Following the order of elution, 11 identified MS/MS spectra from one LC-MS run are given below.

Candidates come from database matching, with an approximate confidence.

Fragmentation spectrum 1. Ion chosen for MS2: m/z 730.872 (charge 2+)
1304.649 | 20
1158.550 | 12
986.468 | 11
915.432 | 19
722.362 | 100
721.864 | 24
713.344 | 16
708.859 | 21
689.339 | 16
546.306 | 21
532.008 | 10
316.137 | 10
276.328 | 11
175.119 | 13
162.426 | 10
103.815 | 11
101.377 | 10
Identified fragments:
y1: 175.119
y5: 546.306
b7: 689.339
precursor-18^2: 721.864
precursor-17^2: 722.362
b9: 915.432
b10: 986.468
b12: 1158.550
Suggested sequence: RTGATMAPEAATQR
Confidence: highly likely
Calculated monoisotopic mass: 1459.7202 Da

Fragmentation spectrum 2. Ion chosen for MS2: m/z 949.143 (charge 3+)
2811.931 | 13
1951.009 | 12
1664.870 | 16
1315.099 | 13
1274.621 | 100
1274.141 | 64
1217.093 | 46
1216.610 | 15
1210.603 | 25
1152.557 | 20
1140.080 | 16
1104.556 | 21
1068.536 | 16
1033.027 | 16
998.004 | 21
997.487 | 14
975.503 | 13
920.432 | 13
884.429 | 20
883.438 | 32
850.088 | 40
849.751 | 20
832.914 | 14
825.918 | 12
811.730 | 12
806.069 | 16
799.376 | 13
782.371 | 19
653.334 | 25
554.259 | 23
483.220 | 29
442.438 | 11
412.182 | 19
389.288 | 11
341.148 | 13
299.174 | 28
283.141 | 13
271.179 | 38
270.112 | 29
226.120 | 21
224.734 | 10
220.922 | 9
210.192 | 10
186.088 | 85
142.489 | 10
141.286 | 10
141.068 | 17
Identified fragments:
b3: 186.088
y2-18: 226.120
internal-PGD: 270.112
a4: 271.179
b4: 299.174
internal-PGDA: 341.148
internal-PGDAA: 412.182
internal-PGDAAA: 483.220
y16^2: 832.914
y17^2: 883.438
y19^2: 997.487
y20^2: 1033.027
y21^2: 1068.536
y11: 1210.603
y25-18^2: 1216.610
y25-17^2: 1217.093
y26^2: 1274.141
Suggested sequence: GGALPGDAAAAVETPQASAPAKPDSQDKQP
Confidence: highly likely
Calculated monoisotopic mass: 2844.3890 Da

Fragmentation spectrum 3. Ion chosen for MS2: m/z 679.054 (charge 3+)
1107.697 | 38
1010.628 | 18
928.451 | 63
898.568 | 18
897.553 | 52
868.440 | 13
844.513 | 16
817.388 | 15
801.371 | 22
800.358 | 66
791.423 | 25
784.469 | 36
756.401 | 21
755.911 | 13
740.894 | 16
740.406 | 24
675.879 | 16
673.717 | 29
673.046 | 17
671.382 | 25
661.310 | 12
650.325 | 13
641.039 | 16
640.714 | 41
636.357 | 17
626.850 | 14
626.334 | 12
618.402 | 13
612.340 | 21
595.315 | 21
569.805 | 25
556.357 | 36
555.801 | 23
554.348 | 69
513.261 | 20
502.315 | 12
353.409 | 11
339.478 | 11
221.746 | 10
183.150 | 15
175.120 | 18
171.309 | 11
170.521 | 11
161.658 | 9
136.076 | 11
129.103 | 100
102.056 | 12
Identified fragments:
immonium E: 102.056
y1-18: 129.103
b9^2: 513.261
y10^2: 554.348
y5: 556.357
b10^2: 569.805
y11^2: 618.402
b11^2: 626.334
y6: 671.382
precursor-18^3: 673.046
b13^2: 740.406
y7: 784.469
b7: 800.358
y8: 897.553
b8: 928.451
y9: 1010.628
y10: 1107.697
Suggested sequence: DRLDNGEKPLLLDVRGPK
Confidence: highly likely
Calculated monoisotopic mass: 2034.1222 Da

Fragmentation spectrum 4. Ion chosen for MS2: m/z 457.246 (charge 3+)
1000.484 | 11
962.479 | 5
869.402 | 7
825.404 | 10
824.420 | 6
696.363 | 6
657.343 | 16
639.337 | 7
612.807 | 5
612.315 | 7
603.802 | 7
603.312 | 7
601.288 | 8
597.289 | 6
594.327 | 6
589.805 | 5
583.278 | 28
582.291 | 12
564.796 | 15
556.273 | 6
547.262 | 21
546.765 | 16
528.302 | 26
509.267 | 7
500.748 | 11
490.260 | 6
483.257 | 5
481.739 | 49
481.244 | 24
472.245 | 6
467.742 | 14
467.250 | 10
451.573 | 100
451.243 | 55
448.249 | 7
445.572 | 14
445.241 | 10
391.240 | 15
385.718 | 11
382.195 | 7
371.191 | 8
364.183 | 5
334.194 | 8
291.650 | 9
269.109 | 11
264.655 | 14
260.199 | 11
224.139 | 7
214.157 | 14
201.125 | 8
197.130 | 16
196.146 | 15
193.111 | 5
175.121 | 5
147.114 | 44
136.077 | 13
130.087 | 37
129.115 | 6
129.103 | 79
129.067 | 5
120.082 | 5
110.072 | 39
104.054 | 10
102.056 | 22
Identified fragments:
immonium E: 102.056
immonium M: 104.054
immonium H: 110.072
y1-18: 129.103
y1-17: 130.087
y1: 147.114
a2: 214.157
b2-18: 224.139
y2: 260.199
y4^2: 264.655
internal-HM: 269.109
b5-18^2: 291.650
internal-HML: 382.195
y6^2: 385.718
y3: 391.240
precursor-18^3: 451.243
precursor-17^3: 451.573
internal-IKDD: 472.245
b8-18^2: 481.244
b8-17^2: 481.739
y8^2: 500.748
y4: 528.302
b9-18^2: 546.765
b9-17^2: 547.262
y9^2: 564.796
b5-18: 582.291
b5-17: 583.278
b10-18^2: 603.312
b10-17^2: 603.802
b10^2: 612.315
y5-18: 639.337
y5: 657.343
b6-17: 696.363
b7-18: 824.420
b7-17: 825.404
y8: 1000.484
Suggested sequence: QIKDDLEHMLK
Confidence: almost certain
Calculated monoisotopic mass: 1368.7071 Da

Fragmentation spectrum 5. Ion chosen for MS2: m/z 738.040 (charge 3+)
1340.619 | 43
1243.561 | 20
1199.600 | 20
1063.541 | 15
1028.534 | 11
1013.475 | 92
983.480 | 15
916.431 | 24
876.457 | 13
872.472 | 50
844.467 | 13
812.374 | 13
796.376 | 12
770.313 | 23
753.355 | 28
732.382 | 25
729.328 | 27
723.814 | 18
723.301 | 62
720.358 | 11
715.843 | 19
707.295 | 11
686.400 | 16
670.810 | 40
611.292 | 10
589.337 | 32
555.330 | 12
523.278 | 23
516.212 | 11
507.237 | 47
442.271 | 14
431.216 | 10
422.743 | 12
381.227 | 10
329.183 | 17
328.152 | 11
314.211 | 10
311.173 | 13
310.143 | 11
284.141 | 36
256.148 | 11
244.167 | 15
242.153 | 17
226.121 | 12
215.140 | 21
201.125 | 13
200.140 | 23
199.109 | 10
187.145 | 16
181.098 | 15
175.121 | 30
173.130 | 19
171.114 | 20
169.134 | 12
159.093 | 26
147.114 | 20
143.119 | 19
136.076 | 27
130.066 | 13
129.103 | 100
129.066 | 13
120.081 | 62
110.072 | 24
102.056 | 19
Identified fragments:
immonium E: 102.056
immonium H: 110.072
immonium F: 120.081
y1-18: 129.103
immonium Y: 136.076
y1: 147.114
immonium W: 159.093
internal-PT-28: 171.114
internal-PT-18: 181.098
internal-PT: 199.109
b2: 200.140
y2: 244.167
internal-PW-28: 256.148
internal-PW: 284.141
internal-PTE-18: 310.143
b3-18: 311.173
internal-PTE: 328.152
b3: 329.183
y3: 381.227
b4: 442.271
y8^2: 507.237
b5: 589.337
y11^2: 670.810
b6: 686.400
y6: 753.355
internal-PYNEEH: 770.313
y13^2: 812.374
b7: 872.472
y7: 916.431
y8: 1013.475
b10: 1199.600
y10: 1243.561
y11: 1340.619
Suggested sequence: AKELFPWPTEPYNEEHPK
Confidence: highly likely
Calculated monoisotopic mass: 2211.0637 Da

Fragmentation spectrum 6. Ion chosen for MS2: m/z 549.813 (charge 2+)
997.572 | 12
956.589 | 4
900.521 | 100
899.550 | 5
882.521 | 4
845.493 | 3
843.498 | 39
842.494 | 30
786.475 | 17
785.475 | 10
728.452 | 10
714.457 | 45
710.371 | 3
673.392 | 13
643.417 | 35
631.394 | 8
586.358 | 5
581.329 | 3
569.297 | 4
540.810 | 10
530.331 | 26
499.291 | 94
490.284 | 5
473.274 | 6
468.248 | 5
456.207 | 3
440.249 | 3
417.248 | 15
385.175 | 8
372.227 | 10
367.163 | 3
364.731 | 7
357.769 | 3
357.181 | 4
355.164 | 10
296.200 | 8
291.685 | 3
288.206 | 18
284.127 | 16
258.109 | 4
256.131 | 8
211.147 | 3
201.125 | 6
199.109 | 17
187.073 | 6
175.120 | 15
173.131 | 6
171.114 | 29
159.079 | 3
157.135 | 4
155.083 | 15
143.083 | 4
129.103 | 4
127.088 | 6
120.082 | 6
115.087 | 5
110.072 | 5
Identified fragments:
internal-PG-28: 127.088
internal-PG: 155.083
internal-GE-28: 159.079
a2: 171.114
y1: 175.120
internal-GE: 187.073
b2: 199.109
b3: 256.131
internal-GEA: 258.109
internal-PGE: 284.127
y2: 288.206
internal-PGEA: 355.164
a4: 357.181
b4-18: 367.163
b4: 385.175
y3: 417.248
b5: 456.207
internal-PGEAL: 468.248
y9-18^2: 490.284
y9^2: 499.291
y4: 530.331
precursor-18^2: 540.810
b6: 569.297
y5: 643.417
y6: 714.457
y7: 843.498
y8: 900.521
y9: 997.572
Suggested sequence: TPGEALLELR
Confidence: almost certain
Calculated monoisotopic mass: 1097.6081 Da

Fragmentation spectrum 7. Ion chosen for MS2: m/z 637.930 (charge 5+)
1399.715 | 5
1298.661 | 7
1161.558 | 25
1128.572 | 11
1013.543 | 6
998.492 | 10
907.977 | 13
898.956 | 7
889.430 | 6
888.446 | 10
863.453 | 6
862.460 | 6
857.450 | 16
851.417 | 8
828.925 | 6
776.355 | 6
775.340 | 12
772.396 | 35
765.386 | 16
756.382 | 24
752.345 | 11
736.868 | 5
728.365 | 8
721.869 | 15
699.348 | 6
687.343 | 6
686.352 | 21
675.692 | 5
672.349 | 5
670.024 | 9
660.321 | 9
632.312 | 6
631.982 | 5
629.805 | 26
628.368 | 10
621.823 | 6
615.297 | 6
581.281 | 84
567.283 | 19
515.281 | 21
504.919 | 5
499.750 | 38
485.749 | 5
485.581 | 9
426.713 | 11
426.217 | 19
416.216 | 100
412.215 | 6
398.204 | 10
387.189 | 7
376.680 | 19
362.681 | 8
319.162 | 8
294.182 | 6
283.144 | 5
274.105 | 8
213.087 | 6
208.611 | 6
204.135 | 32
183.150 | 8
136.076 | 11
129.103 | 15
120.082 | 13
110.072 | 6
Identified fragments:
immonium H: 110.072
immonium F: 120.082
y1-18: 129.103
immonium Y: 136.076
y2: 204.135
y4^2: 208.611
internal-PD: 213.087
y3: 319.162
b7^2: 376.680
y4-18: 398.204
y4: 416.216
b8^2: 426.217
b9^2: 499.750
y5: 515.281
b10^2: 581.281
b6: 615.297
y11^2: 621.823
y6: 628.368
b11^2: 629.805
y19^3: 675.692
b12^2: 686.352
y13^2: 721.869
b13^2: 736.868
b7: 752.345
b14-18^2: 756.382
b14^2: 765.386
y14^2: 772.396
y15^2: 828.925
b8: 851.417
y16^2: 857.450
y8: 862.460
b16-18^2: 863.453
b17-18^2: 898.956
b17^2: 907.977
b9: 998.492
b10: 1161.558
Suggested sequence: GATHFTHVFYPLTGLTAEKHDSFLVPDGK
Confidence: almost certain
Calculated monoisotopic mass: 3184.5982 Da

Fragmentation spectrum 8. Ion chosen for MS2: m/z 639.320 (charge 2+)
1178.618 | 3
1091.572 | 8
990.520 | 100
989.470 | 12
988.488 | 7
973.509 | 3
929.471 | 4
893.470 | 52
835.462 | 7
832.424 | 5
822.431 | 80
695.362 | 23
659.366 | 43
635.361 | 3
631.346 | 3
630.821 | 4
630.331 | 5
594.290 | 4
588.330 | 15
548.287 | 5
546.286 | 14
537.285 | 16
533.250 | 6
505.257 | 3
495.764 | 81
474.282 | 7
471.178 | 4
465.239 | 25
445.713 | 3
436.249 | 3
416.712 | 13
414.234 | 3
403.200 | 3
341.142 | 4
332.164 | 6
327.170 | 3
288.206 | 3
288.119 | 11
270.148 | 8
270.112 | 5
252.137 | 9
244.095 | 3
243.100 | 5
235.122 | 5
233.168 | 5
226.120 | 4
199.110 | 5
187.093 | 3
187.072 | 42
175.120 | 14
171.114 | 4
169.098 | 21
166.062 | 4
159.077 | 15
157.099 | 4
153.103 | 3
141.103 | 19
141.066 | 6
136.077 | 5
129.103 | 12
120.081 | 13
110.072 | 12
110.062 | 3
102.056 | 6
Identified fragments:
immonium E: 102.056
immonium Y: 136.077
internal-PA-28: 141.103
a2: 159.077
internal-PA: 169.098
internal-TP-28: 171.114
y1: 175.120
b2: 187.072
internal-TP: 199.110
internal-TPA-18: 252.137
b3-18: 270.112
internal-TPA: 270.148
b3: 288.119
y2: 288.206
internal-PAY: 332.164
internal-PAYA: 403.200
y3: 474.282
y8^2: 495.764
y9-18^2: 537.285
y9^2: 546.286
y4: 588.330
y5: 659.366
y6: 822.431
y7: 893.470
y8: 990.520
y9: 1091.572
Suggested sequence: GETPAYANWLR
Confidence: almost certain
Calculated monoisotopic mass: 1276.6200 Da

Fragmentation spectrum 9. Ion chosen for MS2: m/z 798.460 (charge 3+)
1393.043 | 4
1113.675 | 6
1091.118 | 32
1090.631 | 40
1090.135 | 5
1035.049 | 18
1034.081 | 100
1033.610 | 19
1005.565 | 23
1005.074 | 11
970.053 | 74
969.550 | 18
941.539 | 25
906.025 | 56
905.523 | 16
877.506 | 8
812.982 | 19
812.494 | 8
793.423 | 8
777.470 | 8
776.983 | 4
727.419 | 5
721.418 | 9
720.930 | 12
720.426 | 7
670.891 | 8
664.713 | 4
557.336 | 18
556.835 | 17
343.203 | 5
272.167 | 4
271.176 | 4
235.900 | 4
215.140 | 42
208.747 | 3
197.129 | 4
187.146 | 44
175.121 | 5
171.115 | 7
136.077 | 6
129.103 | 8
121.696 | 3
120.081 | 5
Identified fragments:
y1: 175.121
a2: 187.146
b2-18: 197.129
b2: 215.140
y11^2: 556.835
y11^2 M+1: 557.336
y13^2: 670.891
y14^2: 720.426
y16^2: 812.494
y18^2: 905.523
y20^2: 969.550
y21^2: 1005.074
Suggested sequence: TLLGAGAGEALVLDGGRPLGVVTTR
Confidence: highly likely
Calculated monoisotopic mass: 2392.3438 Da

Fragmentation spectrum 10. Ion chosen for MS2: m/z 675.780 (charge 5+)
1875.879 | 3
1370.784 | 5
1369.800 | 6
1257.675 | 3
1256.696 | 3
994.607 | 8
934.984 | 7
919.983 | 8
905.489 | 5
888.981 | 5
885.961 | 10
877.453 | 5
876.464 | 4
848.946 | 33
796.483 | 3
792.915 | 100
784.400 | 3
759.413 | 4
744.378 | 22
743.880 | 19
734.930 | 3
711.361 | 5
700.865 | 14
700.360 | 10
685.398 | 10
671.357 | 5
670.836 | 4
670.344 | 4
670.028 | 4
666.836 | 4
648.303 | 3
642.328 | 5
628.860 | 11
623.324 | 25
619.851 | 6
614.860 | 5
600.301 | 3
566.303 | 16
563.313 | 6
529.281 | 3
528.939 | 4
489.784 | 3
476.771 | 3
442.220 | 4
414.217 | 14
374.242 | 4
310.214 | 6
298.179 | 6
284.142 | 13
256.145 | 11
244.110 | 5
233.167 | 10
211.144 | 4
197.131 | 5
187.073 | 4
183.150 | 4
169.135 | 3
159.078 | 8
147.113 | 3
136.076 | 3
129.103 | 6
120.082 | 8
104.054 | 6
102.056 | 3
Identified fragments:
immonium E: 102.056
immonium F: 120.082
y1-18: 129.103
y1: 147.113
a2: 233.167
internal-PLS: 298.179
internal-LPV: 310.214
y4: 374.242
b10-18^2: 563.313
y17^3: 566.303
y6-18: 600.301
b11-18^2: 619.851
b11^2: 628.860
b12^2: 685.398
y14^2: 700.360
y14^2 M+1: 700.865
y15^2: 743.880
y15^2 M+1: 744.378
y17^2: 848.946
y18^2: 905.489
b11: 1256.696
b12: 1369.800
b26-17^2: 1370.784
Suggested sequence: FISLARQEPTLLPVLPLSPAEAGEVKEDVGAK
Confidence: highly likely
Calculated monoisotopic mass: 3373.8497 Da

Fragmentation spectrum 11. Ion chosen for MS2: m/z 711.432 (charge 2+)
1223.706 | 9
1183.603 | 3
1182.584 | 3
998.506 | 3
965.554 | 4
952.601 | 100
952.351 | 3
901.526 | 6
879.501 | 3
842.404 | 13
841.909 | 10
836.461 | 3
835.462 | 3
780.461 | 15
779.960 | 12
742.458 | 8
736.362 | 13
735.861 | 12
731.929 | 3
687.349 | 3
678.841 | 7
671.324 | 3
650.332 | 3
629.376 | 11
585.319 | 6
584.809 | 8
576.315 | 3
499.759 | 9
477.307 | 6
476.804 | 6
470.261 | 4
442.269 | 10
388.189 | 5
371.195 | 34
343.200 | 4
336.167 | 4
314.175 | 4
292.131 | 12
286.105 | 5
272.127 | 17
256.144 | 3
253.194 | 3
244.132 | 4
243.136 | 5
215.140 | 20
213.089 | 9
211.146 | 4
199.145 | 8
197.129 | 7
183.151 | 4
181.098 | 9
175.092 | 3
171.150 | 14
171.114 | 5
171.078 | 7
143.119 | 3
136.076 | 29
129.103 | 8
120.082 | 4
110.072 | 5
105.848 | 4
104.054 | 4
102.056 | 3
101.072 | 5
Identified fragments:
a2: 171.150
b2: 199.145
internal-VDG: 272.127
b3: 314.175
a4: 343.200
b4: 371.195
a5: 442.269
b5: 470.261
y9^2: 476.804
y9^2 M+1: 477.307
y6: 629.376
y7: 742.458
y9: 952.601
y12: 1223.706
Suggested sequence: VVDGVPLLGINLGR
Confidence: highly likely
Calculated monoisotopic mass: 1420.8402 Da

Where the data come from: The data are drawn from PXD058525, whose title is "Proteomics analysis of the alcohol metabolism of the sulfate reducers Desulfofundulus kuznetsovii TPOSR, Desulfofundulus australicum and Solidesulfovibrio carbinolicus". enzyme=trypsin. Peptides were fragmented with HCD and the spectra were recorded on Orbitrap Exploris 480.